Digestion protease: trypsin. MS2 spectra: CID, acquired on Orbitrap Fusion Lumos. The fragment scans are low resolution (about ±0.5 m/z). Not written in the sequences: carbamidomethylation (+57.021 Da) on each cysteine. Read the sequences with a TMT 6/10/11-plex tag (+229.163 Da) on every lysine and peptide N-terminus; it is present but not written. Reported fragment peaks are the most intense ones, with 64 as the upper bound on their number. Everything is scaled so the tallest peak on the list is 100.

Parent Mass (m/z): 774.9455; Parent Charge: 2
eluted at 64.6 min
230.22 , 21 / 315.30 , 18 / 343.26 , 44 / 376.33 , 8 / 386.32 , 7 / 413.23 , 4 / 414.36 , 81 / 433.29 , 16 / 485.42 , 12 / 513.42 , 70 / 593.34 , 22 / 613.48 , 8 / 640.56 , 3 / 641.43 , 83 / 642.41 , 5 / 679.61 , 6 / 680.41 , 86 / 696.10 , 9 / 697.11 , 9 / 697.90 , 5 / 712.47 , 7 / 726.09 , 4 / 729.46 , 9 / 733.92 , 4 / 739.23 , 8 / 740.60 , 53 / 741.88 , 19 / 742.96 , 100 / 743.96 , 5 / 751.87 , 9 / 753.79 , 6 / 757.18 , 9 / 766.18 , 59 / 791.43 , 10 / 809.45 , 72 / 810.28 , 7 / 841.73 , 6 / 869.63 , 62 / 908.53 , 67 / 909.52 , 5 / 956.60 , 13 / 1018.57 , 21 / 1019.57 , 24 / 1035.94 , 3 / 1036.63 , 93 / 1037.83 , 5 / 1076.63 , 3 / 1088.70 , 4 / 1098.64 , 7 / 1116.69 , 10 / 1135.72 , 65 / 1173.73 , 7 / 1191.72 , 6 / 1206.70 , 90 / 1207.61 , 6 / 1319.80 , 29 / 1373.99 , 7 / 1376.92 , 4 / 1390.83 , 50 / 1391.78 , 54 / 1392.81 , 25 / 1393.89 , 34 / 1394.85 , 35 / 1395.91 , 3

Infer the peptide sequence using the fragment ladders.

Neutral precursor mass: 1547.876 Da, from m/z 774.9455 at charge 2+.

The y ladder begins at 19.018 (water plus a proton) and is read from the C-terminus:
y1 376.33: +357.31 = K(+229.16)
y2 433.29: +56.96 = G
y3 593.34: +160.05 = C(+57.02)
y4 680.41: +87.07 = S
y5 809.45: +129.04 = E
y6 908.53: +99.08 = V
y7 1036.63: +128.10 = Q
y8 1135.72: +99.09 = V
y9 1206.70: +70.98 = A
End of the y ladder to MH+: 342.18 = L/I with the terminal +229.16

For the b series, read from the N-terminus and start from a proton (1.007):
b1 343.26: +342.25 = L/I with the terminal +229.16
b2 414.36: +71.10 = A
b3 513.42: +99.06 = V
b4 641.43: +128.01 = Q
b5 740.60: +99.17 = V
b6 869.63: +129.03 = E
b7 956.60: +86.97 = S
b8 1116.69: +160.09 = C(+57.02)
b9 1173.73: +57.04 = G
Delta mass, final b ion to full peptide (MH+ minus water): 357.14 = K(+229.16)

Result: LAVQVESCGK, 1547.875 Da (calculated). Telling L from I takes more than these masses.

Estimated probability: 0.99
Interpreted peaks:
315.30  a1
343.26  b1
376.33  y1
386.32  a2
414.36  b2
433.29  y2
485.42  a3
513.42  b3
593.34  y3
613.48  a4
641.43  b4
642.41  b4 M+1
680.41  y4
712.47  a5
740.60  b5
766.18  parent-H2O^2+
791.43  y5-H2O
809.45  y5
810.28  y5 M+1
869.63  b6
908.53  y6
909.52  y6 M+1
956.60  b7
1018.57  y7-H2O
1019.57  y7-NH3
1036.63  y7
1088.70  a8
1098.64  b8-H2O
1116.69  b8
1135.72  y8
1173.73  b9
1206.70  y9
1207.61  y9 M+1